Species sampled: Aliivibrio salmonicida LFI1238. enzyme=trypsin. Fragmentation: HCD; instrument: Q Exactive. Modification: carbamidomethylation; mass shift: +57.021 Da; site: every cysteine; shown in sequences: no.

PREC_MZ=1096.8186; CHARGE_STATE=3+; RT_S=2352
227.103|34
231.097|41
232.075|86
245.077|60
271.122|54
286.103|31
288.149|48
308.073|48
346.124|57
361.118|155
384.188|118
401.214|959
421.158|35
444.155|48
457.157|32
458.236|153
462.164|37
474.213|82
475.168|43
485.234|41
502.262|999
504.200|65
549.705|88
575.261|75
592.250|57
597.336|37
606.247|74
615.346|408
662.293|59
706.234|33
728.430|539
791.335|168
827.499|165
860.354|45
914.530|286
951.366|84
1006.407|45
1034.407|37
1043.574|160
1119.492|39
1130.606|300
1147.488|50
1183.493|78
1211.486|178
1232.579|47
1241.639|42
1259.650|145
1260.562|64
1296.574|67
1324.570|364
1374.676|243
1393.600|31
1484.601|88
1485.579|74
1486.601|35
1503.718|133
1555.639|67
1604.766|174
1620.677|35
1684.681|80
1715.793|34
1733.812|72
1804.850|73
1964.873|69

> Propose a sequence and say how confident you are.
1. MRGETSECM[Oxidation]LLCAETEDESESVLLTPER, probability 99%

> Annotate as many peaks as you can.
227.10 (int. PE) | 231.10 (int. ET) | 232.08 (int. CA) | 245.08 (int. ED) | 271.12 (b2-NH3) | 288.15 (b2) | 308.07 (int. CM[Oxidation]) | 346.12 (int. TED) | 361.12 (int. CAE) | 384.19 (y3-NH3) | 401.21 (y3) | 421.16 (int. CM[Oxidation]L) | 462.16 (int. CAET) | 474.21 (b4) | 475.17 (int. ETED) | 485.23 (y4-NH3) | 502.26 (y4) | 549.71 (b9^2) | 575.26 (b5) | 597.34 (y5-H2O) | 606.25 (b10^2) | 615.35 (y5) | 662.29 (b6) | 728.43 (y6) | 791.34 (b7) | 827.50 (y7) | 914.53 (y8) | 951.37 (b8) | 1006.41 (b17-H2O^2) | 1034.41 (b9-CH4SO) | 1043.57 (y9) | 1130.61 (y10) | 1147.49 (b10-CH4SO) | 1183.49 (a10) | 1211.49 (b10) | 1241.64 (y11-H2O) | 1259.65 (y11) | 1296.57 (a11) | 1324.57 (b11) | 1374.68 (y12) | 1484.60 (b12) | 1503.72 (y13) | 1555.64 (b13) | 1604.77 (y14) | 1620.68 (b14-CH4SO) | 1684.68 (b14) | 1715.79 (y15-H2O) | 1733.81 (y15) | 1804.85 (y16) | 1964.87 (y17)

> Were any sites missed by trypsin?
Missed after R2; count 1.